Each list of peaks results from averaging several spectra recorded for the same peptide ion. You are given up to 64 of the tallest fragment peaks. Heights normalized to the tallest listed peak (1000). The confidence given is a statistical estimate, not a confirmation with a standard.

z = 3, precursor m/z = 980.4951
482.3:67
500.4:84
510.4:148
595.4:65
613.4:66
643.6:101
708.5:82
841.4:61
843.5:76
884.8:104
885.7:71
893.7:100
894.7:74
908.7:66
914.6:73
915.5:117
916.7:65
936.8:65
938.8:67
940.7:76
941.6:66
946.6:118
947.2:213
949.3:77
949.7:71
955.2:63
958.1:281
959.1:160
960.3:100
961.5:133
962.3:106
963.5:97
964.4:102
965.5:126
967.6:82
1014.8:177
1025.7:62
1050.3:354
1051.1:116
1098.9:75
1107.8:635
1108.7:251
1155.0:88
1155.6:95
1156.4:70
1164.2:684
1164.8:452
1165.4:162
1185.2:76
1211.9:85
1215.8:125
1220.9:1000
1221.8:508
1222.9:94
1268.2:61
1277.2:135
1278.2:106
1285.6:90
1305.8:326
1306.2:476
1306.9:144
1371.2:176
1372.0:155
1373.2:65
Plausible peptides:
1) TPMGIILDALEQQEDSINKFADYISK	very high
Theoretical neutral mass: 2938.4634 Da
Matched intensity: 51%
From protein: PRA1 family protein 3 (Arl6ip5, Q9ES40)
Protein's organism: Rattus norvegicus
Labelled peaks:
482.3 b5-H2O
500.4 b5
510.4 y4
595.4 b6-H2O
613.4 b6
643.6 y11^2
708.5 b7-H2O
841.4 b8
843.5 y7
893.7 y15^2
914.6 y24^3
947.2 y25^3
958.1 y16^2
1014.8 y17^2
1025.7 b10
1050.3 y18^2
1107.8 y19^2
1164.2 y20^2
1215.8 b22^2
1220.9 y21^2
1268.2 y22-H2O^2
1277.2 y22^2
1285.6 y11
1305.8 y23^2
1371.2 y24^2

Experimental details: The sample derives from Rattus norvegicus. Acquired with CID fragmentation. Low-resolution MS/MS; allow 0.5 m/z on fragment masses.